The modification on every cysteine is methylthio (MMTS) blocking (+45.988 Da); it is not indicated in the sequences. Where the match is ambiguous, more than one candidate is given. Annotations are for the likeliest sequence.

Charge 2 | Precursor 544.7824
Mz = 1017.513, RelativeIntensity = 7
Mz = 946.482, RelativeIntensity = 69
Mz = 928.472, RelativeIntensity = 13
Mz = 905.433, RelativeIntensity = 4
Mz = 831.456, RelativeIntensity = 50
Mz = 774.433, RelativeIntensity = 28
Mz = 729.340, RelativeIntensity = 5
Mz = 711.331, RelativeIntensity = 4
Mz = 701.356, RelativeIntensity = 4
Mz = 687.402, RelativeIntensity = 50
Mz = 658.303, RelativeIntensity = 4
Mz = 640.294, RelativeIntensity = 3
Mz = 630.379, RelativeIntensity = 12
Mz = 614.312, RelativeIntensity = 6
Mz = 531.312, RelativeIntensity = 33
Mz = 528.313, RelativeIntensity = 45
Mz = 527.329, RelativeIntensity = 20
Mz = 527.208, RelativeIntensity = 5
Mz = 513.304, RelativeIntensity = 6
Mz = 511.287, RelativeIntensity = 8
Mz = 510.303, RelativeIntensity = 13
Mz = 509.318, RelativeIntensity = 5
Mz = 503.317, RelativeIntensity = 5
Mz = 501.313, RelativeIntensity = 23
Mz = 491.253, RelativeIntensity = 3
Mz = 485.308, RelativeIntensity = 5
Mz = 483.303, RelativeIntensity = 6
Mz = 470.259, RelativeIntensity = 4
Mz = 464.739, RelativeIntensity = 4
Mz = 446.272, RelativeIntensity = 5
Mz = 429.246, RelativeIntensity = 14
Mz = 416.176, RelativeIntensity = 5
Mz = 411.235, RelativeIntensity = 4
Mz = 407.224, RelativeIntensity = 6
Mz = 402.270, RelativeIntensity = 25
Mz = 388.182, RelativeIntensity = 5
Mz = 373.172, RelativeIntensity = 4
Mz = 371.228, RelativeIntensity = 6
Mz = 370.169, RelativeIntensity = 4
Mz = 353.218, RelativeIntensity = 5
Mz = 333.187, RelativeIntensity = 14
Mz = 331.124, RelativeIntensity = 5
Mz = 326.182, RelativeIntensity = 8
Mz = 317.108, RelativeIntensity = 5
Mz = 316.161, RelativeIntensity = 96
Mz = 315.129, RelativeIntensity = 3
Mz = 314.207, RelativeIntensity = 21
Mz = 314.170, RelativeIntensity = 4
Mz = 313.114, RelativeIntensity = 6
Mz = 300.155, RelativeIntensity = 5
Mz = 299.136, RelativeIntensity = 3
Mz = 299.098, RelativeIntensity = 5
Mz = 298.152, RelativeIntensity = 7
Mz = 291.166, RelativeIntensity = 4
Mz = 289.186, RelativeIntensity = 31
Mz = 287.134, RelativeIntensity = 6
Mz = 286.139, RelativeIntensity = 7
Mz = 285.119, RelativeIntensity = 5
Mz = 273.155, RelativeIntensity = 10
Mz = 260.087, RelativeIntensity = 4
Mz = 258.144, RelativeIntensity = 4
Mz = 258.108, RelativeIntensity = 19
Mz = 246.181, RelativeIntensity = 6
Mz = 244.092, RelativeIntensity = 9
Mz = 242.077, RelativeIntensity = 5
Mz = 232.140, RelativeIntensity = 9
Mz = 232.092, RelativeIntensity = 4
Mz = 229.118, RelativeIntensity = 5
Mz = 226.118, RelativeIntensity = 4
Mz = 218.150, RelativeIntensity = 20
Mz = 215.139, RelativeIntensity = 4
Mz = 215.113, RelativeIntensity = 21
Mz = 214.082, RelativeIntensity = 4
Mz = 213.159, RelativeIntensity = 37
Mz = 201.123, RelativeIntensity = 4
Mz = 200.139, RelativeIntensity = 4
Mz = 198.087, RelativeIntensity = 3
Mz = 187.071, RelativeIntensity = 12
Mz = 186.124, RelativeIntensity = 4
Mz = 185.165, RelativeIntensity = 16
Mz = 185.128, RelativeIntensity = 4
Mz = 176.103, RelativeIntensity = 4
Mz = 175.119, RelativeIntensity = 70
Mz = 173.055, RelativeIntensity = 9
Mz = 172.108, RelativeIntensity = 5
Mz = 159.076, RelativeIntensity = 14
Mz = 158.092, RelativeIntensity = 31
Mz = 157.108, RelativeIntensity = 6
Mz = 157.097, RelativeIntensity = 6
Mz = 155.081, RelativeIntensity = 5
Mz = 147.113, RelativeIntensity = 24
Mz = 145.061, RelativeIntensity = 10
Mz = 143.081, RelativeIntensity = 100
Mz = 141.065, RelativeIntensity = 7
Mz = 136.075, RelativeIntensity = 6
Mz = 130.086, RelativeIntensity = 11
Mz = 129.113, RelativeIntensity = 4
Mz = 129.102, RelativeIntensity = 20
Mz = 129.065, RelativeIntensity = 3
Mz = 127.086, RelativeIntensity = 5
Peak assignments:
y1-H2O: 129.102
y1-NH3: 130.086
b2: 143.081
y1: 147.113
y2-H2O: 200.139
y2-NH3: 201.123
y2: 218.150
int(DGS-H2O): 242.077
int(ADG): 244.092
b3: 258.108
int(DGS): 260.087
int(GVE): 286.139
a4: 287.134
y3: 289.186
int(ELA): 314.170
b4: 315.129
int(DGSG): 317.108
int(ADGS): 331.124
int(SGVE): 373.172
y4: 402.270
y9-H2O 2+: 407.224
y10-H2O 2+: 464.739
y5-H2O: 513.304
y5: 531.312
y6: 630.379
y7: 687.402
y8: 774.433
y9: 831.456
y10-H2O: 928.472
y10: 946.482
y11: 1017.513
Interpretation: AADGSGVELAAK [confident]
Modified residues: none | Error: -0.6 ppm | Neutral mass: 1087.550 Da | Residues the ladder does not order: none

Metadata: Material from Marchantia polymorpha was analysed. The proteins were cleaved with trypsin. The instrument was Orbitrap Exploris 480, and the fragmentation method was HCD.